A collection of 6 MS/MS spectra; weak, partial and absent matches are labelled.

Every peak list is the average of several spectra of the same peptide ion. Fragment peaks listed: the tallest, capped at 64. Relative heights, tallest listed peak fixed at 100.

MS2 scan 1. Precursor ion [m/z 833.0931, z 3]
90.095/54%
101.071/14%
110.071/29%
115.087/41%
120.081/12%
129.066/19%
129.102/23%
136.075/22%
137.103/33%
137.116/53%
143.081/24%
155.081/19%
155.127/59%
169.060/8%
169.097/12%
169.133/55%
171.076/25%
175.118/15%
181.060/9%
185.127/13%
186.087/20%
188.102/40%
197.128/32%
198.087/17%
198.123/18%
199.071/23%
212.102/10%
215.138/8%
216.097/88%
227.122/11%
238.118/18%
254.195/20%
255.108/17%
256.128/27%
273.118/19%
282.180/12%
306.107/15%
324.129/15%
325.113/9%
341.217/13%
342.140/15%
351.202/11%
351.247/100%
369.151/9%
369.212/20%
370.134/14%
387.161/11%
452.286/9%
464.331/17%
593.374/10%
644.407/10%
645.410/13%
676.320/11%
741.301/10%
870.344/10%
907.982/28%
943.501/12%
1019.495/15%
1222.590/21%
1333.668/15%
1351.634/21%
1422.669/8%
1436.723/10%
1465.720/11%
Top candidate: NTGNPQAPGTLIGASR(+10)DEDELPVK(+8) (very likely)
Formula: C92[13C]12H171N25[15N]6O39 | Backbone bonds with an ion: 11 of 23 | Source protein: Bifunctional aspartokinase/homoserine dehydrogenase 1 (thrA, P00561) | Species: Escherichia coli
Marked peaks:
90.095/54% <unknown>
101.071/14% <Q immonium>
110.071/29% <unknown>
115.087/41% <unknown>
120.081/12% <unknown>
129.066/19% <unknown>
129.102/23% <unknown>
136.075/22% <unknown>
137.103/33% <unknown>
137.116/53% <y1-18>
143.081/24% <unknown>
155.081/19% <unknown>
155.127/59% <y1>
169.060/8% <unknown>
169.097/12% <unknown>
169.133/55% <unknown>
171.076/25% <unknown>
175.118/15% <unknown>
181.060/9% <unknown>
185.127/13% <unknown>
186.087/20% <unknown>
188.102/40% <a2>
197.128/32% <unknown>
198.087/17% <b2-18>
198.123/18% <unknown>
199.071/23% <b2-17>
212.102/10% <unknown>
215.138/8% <unknown>
216.097/88% <b2>
227.122/11% <unknown>
238.118/18% <internal PGT-18>
254.195/20% <y2>
255.108/17% <b3-18>
256.128/27% <internal PGT>
273.118/19% <b3>
282.180/12% <unknown>
306.107/15% <unknown>
324.129/15% <unknown>
325.113/9% <unknown>
341.217/13% <unknown>
342.140/15% <unknown>
351.202/11% <unknown>
351.247/100% <y3>
369.151/9% <b4-18>
369.212/20% <internal PGTL>
370.134/14% <b4-17>
387.161/11% <b4>
452.286/9% <unknown>
464.331/17% <y4>
593.374/10% <y5>
644.407/10% <unknown>
645.410/13% <unknown>
676.320/11% <unknown>
741.301/10% <unknown>
870.344/10% <unknown>
907.982/28% <y17^2>
943.501/12% <y18^2>
1019.495/15% <unknown>
1222.590/21% <unknown>
1333.668/15% <y12>
1351.634/21% <unknown>
1422.669/8% <unknown>
1436.723/10% <unknown>
1465.720/11% <unknown>

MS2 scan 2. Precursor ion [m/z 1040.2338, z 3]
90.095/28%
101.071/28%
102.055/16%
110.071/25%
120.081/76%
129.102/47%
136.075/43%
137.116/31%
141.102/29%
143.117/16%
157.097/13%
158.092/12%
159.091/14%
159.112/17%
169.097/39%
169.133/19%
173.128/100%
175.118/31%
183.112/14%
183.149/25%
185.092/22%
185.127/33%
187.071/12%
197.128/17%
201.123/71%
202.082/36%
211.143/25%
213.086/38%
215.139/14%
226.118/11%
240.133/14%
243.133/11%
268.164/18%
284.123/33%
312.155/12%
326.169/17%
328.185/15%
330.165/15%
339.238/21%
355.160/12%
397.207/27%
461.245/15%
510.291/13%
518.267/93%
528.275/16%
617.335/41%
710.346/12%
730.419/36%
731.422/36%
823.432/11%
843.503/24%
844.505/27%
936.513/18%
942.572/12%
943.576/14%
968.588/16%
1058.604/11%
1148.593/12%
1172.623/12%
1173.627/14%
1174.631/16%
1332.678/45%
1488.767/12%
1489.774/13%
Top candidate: SIEPLKVALQDAGLSVSDIDDVILVGGQTR(+10) (toss-up)
Marked peaks:
90.095/28% <unknown>
101.071/28% <Q immonium>
102.055/16% <E immonium>
110.071/25% <unknown>
120.081/76% <unknown>
129.102/47% <unknown>
136.075/43% <unknown>
137.116/31% <unknown>
141.102/29% <unknown>
143.117/16% <unknown>
157.097/13% <unknown>
158.092/12% <unknown>
159.091/14% <unknown>
159.112/17% <unknown>
169.097/39% <unknown>
169.133/19% <unknown>
173.128/100% <a2>
175.118/31% <unknown>
183.112/14% <b2-18>
183.149/25% <unknown>
185.092/22% <unknown>
185.127/33% <y1>
187.071/12% <unknown>
197.128/17% <unknown>
201.123/71% <b2>
202.082/36% <unknown>
211.143/25% <unknown>
213.086/38% <unknown>
215.139/14% <unknown>
226.118/11% <unknown>
240.133/14% <unknown>
243.133/11% <unknown>
268.164/18% <y2-18>
284.123/33% <unknown>
312.155/12% <b3-18>
326.169/17% <unknown>
328.185/15% <unknown>
330.165/15% <b3>
339.238/21% <unknown>
355.160/12% <unknown>
397.207/27% <y3-17>
461.245/15% <unknown>
510.291/13% <unknown>
518.267/93% <unknown>
528.275/16% <y5>
617.335/41% <unknown>
710.346/12% <unknown>
730.419/36% <unknown>
731.422/36% <unknown>
823.432/11% <unknown>
843.503/24% <unknown>
844.505/27% <unknown>
936.513/18% <unknown>
942.572/12% <unknown>
943.576/14% <unknown>
968.588/16% <unknown>
1058.604/11% <unknown>
1148.593/12% <unknown>
1172.623/12% <unknown>
1173.627/14% <unknown>
1174.631/16% <unknown>
1332.678/45% <unknown>
1488.767/12% <unknown>
1489.774/13% <unknown>

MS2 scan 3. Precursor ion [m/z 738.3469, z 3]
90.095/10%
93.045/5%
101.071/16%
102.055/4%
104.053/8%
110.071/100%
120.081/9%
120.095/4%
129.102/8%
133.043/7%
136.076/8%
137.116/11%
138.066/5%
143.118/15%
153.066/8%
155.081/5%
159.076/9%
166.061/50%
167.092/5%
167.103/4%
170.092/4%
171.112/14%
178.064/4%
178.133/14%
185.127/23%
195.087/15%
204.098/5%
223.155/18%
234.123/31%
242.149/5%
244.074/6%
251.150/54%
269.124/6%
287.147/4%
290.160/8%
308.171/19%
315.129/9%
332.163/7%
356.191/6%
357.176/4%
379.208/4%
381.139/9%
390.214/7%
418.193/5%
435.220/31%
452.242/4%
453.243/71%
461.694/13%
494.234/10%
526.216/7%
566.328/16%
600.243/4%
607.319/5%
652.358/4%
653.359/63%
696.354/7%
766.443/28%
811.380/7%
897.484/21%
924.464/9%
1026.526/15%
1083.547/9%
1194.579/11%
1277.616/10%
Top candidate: IHGLADC(cam)MQGEM(cam)ISLPGNR(cam) (long shot); else IHGLADC(cam)M(cam)QGEMISLPGNR(cam) (long shot)
Too few site-determining ions to place the modification firmly.
Marked peaks (top candidate):
90.095/10% <unknown>
93.045/5% <unknown>
101.071/16% <Q immonium>
102.055/4% <E immonium>
104.053/8% <M immonium>
110.071/100% <H immonium>
120.081/9% <unknown>
120.095/4% <unknown>
129.102/8% <unknown>
133.043/7% <C(cam) immonium>
136.076/8% <unknown>
137.116/11% <unknown>
138.066/5% <unknown>
143.118/15% <unknown>
153.066/8% <unknown>
155.081/5% <unknown>
159.076/9% <unknown>
166.061/50% <unknown>
167.092/5% <unknown>
167.103/4% <unknown>
170.092/4% <unknown>
171.112/14% <unknown>
178.064/4% <unknown>
178.133/14% <unknown>
185.127/23% <unknown>
195.087/15% <unknown>
204.098/5% <unknown>
223.155/18% <a2>
234.123/31% <unknown>
242.149/5% <internal GLA>
244.074/6% <unknown>
251.150/54% <b2>
269.124/6% <internal PGN>
287.147/4% <unknown>
290.160/8% <b3-18>
308.171/19% <b3>
315.129/9% <internal QGE>
332.163/7% <unknown>
356.191/6% <unknown>
357.176/4% <internal GLAD>
379.208/4% <internal HGLA>
381.139/9% <unknown>
390.214/7% <unknown>
418.193/5% <unknown>
435.220/31% <unknown>
452.242/4% <unknown>
453.243/71% <unknown>
461.694/13% <unknown>
494.234/10% <unknown>
526.216/7% <unknown>
566.328/16% <unknown>
600.243/4% <unknown>
607.319/5% <b6>
652.358/4% <unknown>
653.359/63% <unknown>
696.354/7% <unknown>
766.443/28% <unknown>
811.380/7% <unknown>
897.484/21% <unknown>
924.464/9% <unknown>
1026.526/15% <unknown>
1083.547/9% <unknown>
1194.579/11% <unknown>
1277.616/10% <unknown>

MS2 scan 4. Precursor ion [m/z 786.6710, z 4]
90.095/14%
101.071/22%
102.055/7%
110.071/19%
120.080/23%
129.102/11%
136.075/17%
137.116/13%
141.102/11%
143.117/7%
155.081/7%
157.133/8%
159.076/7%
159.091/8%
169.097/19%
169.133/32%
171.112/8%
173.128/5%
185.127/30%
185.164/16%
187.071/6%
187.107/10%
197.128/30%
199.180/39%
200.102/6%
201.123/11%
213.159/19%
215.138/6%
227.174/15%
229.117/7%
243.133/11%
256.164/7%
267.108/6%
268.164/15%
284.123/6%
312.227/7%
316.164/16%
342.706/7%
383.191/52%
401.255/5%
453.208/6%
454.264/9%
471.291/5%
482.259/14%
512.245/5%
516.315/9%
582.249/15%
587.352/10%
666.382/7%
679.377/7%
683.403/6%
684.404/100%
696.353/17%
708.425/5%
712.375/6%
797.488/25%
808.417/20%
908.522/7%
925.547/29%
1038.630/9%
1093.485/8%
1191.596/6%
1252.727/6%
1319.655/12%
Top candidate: IITDVHEPSQAQPVADVVDVIQ(deam)LPAFLAR(cit) (toss-up)
Marked peaks:
90.095/14% <unknown>
101.071/22% <Q immonium>
102.055/7% <E immonium>
110.071/19% <H immonium>
120.080/23% <F immonium>
129.102/11% <unknown>
136.075/17% <unknown>
137.116/13% <unknown>
141.102/11% <unknown>
143.117/7% <unknown>
155.081/7% <unknown>
157.133/8% <unknown>
159.076/7% <y1-17>
159.091/8% <unknown>
169.097/19% <unknown>
169.133/32% <unknown>
171.112/8% <unknown>
173.128/5% <unknown>
185.127/30% <unknown>
185.164/16% <unknown>
187.071/6% <unknown>
187.107/10% <unknown>
197.128/30% <unknown>
199.180/39% <a2>
200.102/6% <unknown>
201.123/11% <unknown>
213.159/19% <unknown>
215.138/6% <unknown>
227.174/15% <b2>
229.117/7% <unknown>
243.133/11% <unknown>
256.164/7% <unknown>
267.108/6% <unknown>
268.164/15% <unknown>
284.123/6% <unknown>
312.227/7% <unknown>
316.164/16% <unknown>
342.706/7% <unknown>
383.191/52% <unknown>
401.255/5% <unknown>
453.208/6% <unknown>
454.264/9% <unknown>
471.291/5% <unknown>
482.259/14% <unknown>
512.245/5% <unknown>
516.315/9% <unknown>
582.249/15% <unknown>
587.352/10% <unknown>
666.382/7% <unknown>
679.377/7% <b6>
683.403/6% <unknown>
684.404/100% <unknown>
696.353/17% <unknown>
708.425/5% <unknown>
712.375/6% <unknown>
797.488/25% <unknown>
808.417/20% <b7>
908.522/7% <unknown>
925.547/29% <unknown>
1038.630/9% <unknown>
1093.485/8% <unknown>
1191.596/6% <b11>
1252.727/6% <unknown>
1319.655/12% <b12>

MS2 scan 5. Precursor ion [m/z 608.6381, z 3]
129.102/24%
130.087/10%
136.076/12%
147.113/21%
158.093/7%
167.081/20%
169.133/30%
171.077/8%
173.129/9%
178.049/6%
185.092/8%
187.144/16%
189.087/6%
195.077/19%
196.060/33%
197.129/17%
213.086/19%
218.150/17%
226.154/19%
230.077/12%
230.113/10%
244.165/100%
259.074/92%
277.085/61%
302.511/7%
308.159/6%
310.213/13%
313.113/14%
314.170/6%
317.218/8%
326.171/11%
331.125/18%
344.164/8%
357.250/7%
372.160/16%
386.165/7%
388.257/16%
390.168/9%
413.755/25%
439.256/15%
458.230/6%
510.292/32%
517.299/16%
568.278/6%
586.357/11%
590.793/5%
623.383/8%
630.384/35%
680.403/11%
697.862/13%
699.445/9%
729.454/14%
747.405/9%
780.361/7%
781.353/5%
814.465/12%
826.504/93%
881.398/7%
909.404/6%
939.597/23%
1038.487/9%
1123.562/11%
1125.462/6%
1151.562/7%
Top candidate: GGDTVTLNETDLTQIPK and a sodium ion in place of a proton (+21.982 Da), position not fixed by the fragments (near certain)
Source protein: Acid stress chaperone HdeB (hdeB, P0AET2) | Species: Escherichia coli
Marked peaks:
129.102/24% <y1-18>
130.087/10% <y1-17>
136.076/12% <unknown>
147.113/21% <y1>
158.093/7% <unknown>
167.081/20% <unknown>
169.133/30% <unknown>
171.077/8% <unknown>
173.129/9% <unknown>
178.049/6% <unknown>
185.092/8% <unknown>
187.144/16% <unknown>
189.087/6% <unknown>
195.077/19% <unknown>
196.060/33% <unknown>
197.129/17% <unknown>
213.086/19% <unknown>
218.150/17% <unknown>
226.154/19% <y2-18>
230.077/12% <b3>
230.113/10% <unknown>
244.165/100% <y2>
259.074/92% <unknown>
277.085/61% <unknown>
302.511/7% <unknown>
308.159/6% <unknown>
310.213/13% <unknown>
313.113/14% <b4-18>
314.170/6% <unknown>
317.218/8% <unknown>
326.171/11% <unknown>
331.125/18% <b4>
344.164/8% <unknown>
357.250/7% <y3>
372.160/16% <unknown>
386.165/7% <unknown>
388.257/16% <unknown>
390.168/9% <unknown>
413.755/25% <unknown>
439.256/15% <unknown>
458.230/6% <internal DLTQ>
510.292/32% <unknown>
517.299/16% <unknown>
568.278/6% <unknown>
586.357/11% <y5>
590.793/5% <y10^2>
623.383/8% <unknown>
630.384/35% <unknown>
680.403/11% <unknown>
697.862/13% <y12^2>
699.445/9% <y6>
729.454/14% <unknown>
747.405/9% <unknown>
780.361/7% <unknown>
781.353/5% <unknown>
814.465/12% <y7>
826.504/93% <unknown>
881.398/7% <unknown>
909.404/6% <unknown>
939.597/23% <unknown>
1038.487/9% <unknown>
1123.562/11% <unknown>
1125.462/6% <b11>
1151.562/7% <unknown>

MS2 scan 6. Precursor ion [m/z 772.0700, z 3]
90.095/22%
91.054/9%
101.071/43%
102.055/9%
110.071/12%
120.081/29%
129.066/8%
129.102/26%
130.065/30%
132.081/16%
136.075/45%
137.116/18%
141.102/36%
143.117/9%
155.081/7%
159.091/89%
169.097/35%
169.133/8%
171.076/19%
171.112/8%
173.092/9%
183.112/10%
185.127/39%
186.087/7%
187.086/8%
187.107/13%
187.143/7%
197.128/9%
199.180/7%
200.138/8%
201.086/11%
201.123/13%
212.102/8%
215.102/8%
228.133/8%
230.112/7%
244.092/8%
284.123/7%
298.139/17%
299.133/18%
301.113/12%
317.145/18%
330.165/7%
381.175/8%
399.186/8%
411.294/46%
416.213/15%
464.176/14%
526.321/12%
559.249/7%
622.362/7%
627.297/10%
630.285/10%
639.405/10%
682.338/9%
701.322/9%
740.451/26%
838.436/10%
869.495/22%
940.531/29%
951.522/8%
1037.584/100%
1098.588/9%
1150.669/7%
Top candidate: STQVYGQDVWLPAETLDLIR(+10) (near certain)
Formula: C98[13C]6H162N22[15N]4O33 | Backbone bonds with an ion: 11 of 19 | Source protein: Isocitrate dehydrogenase [NADP] (icd, P08200) | Species: Escherichia coli
Marked peaks:
90.095/22% <unknown>
91.054/9% <unknown>
101.071/43% <Q immonium>
102.055/9% <E immonium>
110.071/12% <unknown>
120.081/29% <unknown>
129.066/8% <unknown>
129.102/26% <unknown>
130.065/30% <unknown>
132.081/16% <unknown>
136.075/45% <Y immonium>
137.116/18% <unknown>
141.102/36% <internal PA-28>
143.117/9% <unknown>
155.081/7% <unknown>
159.091/89% <W immonium>
169.097/35% <internal PA>
169.133/8% <unknown>
171.076/19% <b2-18>
171.112/8% <unknown>
173.092/9% <internal AE-28>
183.112/10% <unknown>
185.127/39% <y1>
186.087/7% <internal GQ>
187.086/8% <unknown>
187.107/13% <internal DV-28>
187.143/7% <unknown>
197.128/9% <unknown>
199.180/7% <unknown>
200.138/8% <internal QV-28>
201.086/11% <internal AE>
201.123/13% <unknown>
212.102/8% <internal TQ-18>
215.102/8% <internal DV>
228.133/8% <internal QV>
230.112/7% <internal TQ>
244.092/8% <internal QD>
284.123/7% <unknown>
298.139/17% <internal PAE>
299.133/18% <b3-18>
301.113/12% <internal GQD>
317.145/18% <b3>
330.165/7% <internal TLD>
381.175/8% <unknown>
399.186/8% <b4-17>
411.294/46% <y3>
416.213/15% <b4>
464.176/14% <internal YGQD>
526.321/12% <y4>
559.249/7% <unknown>
622.362/7% <unknown>
627.297/10% <internal PAETLD>
630.285/10% <unknown>
639.405/10% <y5>
682.338/9% <unknown>
701.322/9% <unknown>
740.451/26% <y6>
838.436/10% <unknown>
869.495/22% <y7>
940.531/29% <y8>
951.522/8% <unknown>
1037.584/100% <y9>
1098.588/9% <unknown>
1150.669/7% <y10>

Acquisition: Taxonomy: Escherichia coli. Fragmentation: HCD.